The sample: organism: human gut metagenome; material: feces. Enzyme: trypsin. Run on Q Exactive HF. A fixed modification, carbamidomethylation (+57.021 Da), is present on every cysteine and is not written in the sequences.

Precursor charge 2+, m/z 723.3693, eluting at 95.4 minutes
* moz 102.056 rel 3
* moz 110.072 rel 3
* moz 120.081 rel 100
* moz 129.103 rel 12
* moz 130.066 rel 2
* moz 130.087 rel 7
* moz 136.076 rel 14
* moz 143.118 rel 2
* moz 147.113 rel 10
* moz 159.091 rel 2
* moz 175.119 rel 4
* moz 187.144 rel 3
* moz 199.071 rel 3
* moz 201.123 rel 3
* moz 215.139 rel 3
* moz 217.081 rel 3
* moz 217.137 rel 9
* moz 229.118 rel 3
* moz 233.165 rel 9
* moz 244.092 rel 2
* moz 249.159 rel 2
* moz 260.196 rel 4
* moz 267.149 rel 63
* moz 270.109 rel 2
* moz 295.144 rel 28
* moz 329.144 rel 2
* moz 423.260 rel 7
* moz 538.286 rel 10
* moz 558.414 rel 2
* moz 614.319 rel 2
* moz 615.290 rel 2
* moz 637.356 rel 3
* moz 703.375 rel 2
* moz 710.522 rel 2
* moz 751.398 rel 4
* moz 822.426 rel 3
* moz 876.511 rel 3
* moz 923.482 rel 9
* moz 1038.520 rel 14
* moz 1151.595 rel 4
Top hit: FFIDTANVDYIK
Certainty: 99%
Next best: nothing close
Cleavages seen: 8 of 11
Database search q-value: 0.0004
Precursor neutral mass: 1444.724 Da
Residues the ladder does not order: I3-D4, T5-A6
Peak annotations:
120.081	immonium F
129.103	y1-18
130.087	y1-17
136.076	immonium Y
147.113	y1
199.071	int(DT-18)
201.123	int(ID-28)
217.081	int(DT)
229.118	int(ID)
260.196	y2
267.149	a2
295.144	b2
329.144	int(NVD)
423.260	y3
538.286	y4
637.356	y5
751.398	y6
923.482	y8
1151.595	y10